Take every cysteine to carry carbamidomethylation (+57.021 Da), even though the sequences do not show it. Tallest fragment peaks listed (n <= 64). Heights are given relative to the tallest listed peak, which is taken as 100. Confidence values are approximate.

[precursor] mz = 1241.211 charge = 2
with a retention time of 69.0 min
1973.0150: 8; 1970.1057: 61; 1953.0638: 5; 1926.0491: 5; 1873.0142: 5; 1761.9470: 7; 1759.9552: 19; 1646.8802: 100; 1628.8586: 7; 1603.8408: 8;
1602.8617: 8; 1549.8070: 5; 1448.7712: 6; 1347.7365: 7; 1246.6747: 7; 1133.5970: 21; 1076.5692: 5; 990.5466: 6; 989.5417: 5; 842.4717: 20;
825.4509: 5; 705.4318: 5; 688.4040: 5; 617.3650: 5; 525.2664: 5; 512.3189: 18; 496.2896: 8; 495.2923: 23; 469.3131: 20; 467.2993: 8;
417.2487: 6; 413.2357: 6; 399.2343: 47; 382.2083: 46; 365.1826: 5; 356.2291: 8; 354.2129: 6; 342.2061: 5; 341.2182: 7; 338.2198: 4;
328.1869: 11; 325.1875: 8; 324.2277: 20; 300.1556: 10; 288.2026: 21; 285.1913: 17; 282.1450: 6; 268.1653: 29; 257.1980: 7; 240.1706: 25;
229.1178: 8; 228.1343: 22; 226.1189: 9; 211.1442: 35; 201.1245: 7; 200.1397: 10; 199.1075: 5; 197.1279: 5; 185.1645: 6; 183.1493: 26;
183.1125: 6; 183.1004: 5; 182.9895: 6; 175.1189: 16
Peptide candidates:
1. K[Carbamyl]LNLPILPTTTIGSFPQTVELR: 0.85
Modified residues: carbamylation on K1 | Formula: C113H189N29O33 | Theoretical neutral mass: 2480.4003 Da | Explained intensity: 80% | Precursor neutral mass: 2480.407 Da | Stretches of unproven order: K1-L2, P5-I6, P16-Q17, T18-V19
Assignments:
1973.0150: 8 unassigned; 1970.1057: 61 y18; 1953.0638: 5 y18-NH3; 1926.0491: 5 unassigned; 1873.0142: 5 unassigned; 1761.9470: 7 unassigned; 1759.9552: 19 y16; 1646.8802: 100 y15; 1628.8586: 7 y15-H2O; 1603.8408: 8 unassigned;
1602.8617: 8 unassigned; 1549.8070: 5 y14; 1448.7712: 6 y13; 1347.7365: 7 y12; 1246.6747: 7 y11; 1133.5970: 21 y10; 1076.5692: 5 y9; 990.5466: 6 y8 13C; 989.5417: 5 y8; 842.4717: 20 y7;
825.4509: 5 y7-NH3; 705.4318: 5 b6-NH3; 688.4040: 5 unassigned; 617.3650: 5 y5; 525.2664: 5 unassigned; 512.3189: 18 b4; 496.2896: 8 unassigned; 495.2923: 23 b4-NH3; 469.3131: 20 unassigned; 467.2993: 8 unassigned;
417.2487: 6 y3; 413.2357: 6 internal-LPTT; 399.2343: 47 b3; 382.2083: 46 b3-NH3; 365.1826: 5 unassigned; 356.2291: 8 unassigned; 354.2129: 6 unassigned; 342.2061: 5 unassigned; 341.2182: 7 internal-LNL; 338.2198: 4 unassigned;
328.1869: 11 unassigned; 325.1875: 8 internal-NLP; 324.2277: 20 internal-LPI; 300.1556: 10 internal-PTT; 288.2026: 21 y2; 285.1913: 17 b2; 282.1450: 6 internal-PTT-H2O; 268.1653: 29 b2-NH3; 257.1980: 7 a2; 240.1706: 25 unassigned;
229.1178: 8 internal-VE; 228.1343: 22 internal-LN; 226.1189: 9 internal-PQ; 211.1442: 35 internal-LP; 201.1245: 7 internal-TV; 200.1397: 10 internal-LN-CO; 199.1075: 5 internal-PT; 197.1279: 5 unassigned; 185.1645: 6 unassigned; 183.1493: 26 internal-LP-CO;
183.1125: 6 internal-TV-H2O; 183.1004: 5 unassigned; 182.9895: 6 unassigned; 175.1189: 16 y1

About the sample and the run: Proteins were digested with trypsin. Fragmentation was done with HCD.